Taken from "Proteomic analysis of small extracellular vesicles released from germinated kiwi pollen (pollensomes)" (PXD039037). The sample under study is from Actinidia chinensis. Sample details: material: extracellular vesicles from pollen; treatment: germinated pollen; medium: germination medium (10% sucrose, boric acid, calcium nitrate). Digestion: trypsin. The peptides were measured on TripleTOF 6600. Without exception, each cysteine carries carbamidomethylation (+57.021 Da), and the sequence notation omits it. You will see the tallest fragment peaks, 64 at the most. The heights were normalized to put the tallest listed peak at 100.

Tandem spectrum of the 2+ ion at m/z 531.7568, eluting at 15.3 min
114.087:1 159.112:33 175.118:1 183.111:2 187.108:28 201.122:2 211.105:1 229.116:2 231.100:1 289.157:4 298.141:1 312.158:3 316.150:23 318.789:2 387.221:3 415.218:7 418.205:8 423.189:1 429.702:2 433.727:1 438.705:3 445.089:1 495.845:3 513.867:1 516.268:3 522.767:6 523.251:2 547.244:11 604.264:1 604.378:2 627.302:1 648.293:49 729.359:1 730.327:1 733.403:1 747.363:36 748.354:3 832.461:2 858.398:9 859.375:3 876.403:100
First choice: SVEVTEENR - confident, 99%
Mods: none
Mass error: +0.1 ppm
Bonds covered: 7 of 8
Ions assigned: 159.112 a2; 175.118 y1; 183.111 int(VT-H2O); 187.108 b2; 201.122 int(VT); 229.116 int(VE); 289.157 y2; 298.141 b3-H2O; 316.150 b3; 387.221 a4; 415.218 b4; 418.205 y3; 429.702 y7-H2O^2+; 438.705 y7^2+; 516.268 b5; 523.251 precursor-NH3^2+; 547.244 y4; 627.302 b6-H2O; 648.293 y5; 729.359 y6-H2O; 730.327 y6-NH3; 747.363 y6; 858.398 y7-H2O; 859.375 y7-NH3; 876.403 y7